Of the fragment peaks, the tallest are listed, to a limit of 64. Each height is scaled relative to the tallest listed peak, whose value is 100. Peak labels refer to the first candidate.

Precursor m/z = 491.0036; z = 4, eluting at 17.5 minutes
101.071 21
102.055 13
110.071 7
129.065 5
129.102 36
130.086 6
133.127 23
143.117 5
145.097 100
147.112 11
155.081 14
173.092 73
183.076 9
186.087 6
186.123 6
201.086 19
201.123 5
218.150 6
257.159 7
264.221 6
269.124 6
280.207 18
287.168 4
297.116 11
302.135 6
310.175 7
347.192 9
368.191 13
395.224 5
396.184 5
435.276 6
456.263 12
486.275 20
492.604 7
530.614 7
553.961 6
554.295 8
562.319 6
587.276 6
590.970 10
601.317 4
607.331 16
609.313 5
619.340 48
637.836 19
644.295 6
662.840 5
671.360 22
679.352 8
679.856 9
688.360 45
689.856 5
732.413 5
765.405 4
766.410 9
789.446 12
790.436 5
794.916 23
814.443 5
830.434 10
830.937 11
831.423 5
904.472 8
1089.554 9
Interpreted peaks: 147.112 = y1 +K, 347.192 = y3 +AE, 562.319 = y5 +SK, 619.340 = y6 +G, 310.175 = y6 2+, 789.446 = y8 +GI, 395.224 = y8 2+, 904.472 = y9 +D, 1089.554 = y11 +GQ, 637.836 = y13 2+ +GK, 688.360 = y14 2+ +T, 766.410 = y16 2+ +GV, 794.916 = y17 2+ +G, 830.434 = y18 2+ +A, 553.961 = y18 3+, 173.092 = b2 +TA, 302.135 = b3 +E, 129.102 = y1-H2O, 130.086 = y1-NH3, 679.352 = y14-H2O 2+, 679.856 = y14-NH3 2+, 155.081 = b2-H2O, 145.097 = a2, 129.065 = int(AG), 183.076 = int(AE-H2O), 186.087 = int(GQ), 186.123 = int(GK), 201.086 = int(AE), 201.123 = int(VT), 101.071 = immonium Q, 102.055 = immonium E, 554.295 = y18 3+ isotope, 830.937 = y18 2+ isotope
Peptide: TAEAGGVTGKGQDGIGSKAEK, probability 99%
PTMs: none; Chemical formula: C80H137N25O32; Calculated monoisotopic mass: 1959.9861 Da; Explained intensity: 69%; Protein match: Poly [ADP-ribose] polymerase 1 (PARP1, P09874); Position in protein: 88-108; Taxon: Homo sapiens; Residues whose order the peaks leave open: T1-A2, G6-V7, G9-K10, G11-Q12, G14-I15, S17-K18, A19-E20

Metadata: The biological material was derived from Homo sapiens. Experimental condition: extract: whole proteome; method: triplex SILAC (light/medium/heavy), basic reversed-phase fractionation, Q Exactive; silac mix: light lenalidomide 1 uM, medium lenalidomide 10 uM, heavy DMSO; fraction: 08. Digestion enzyme: trypsin. Method used for fragmentation: HCD.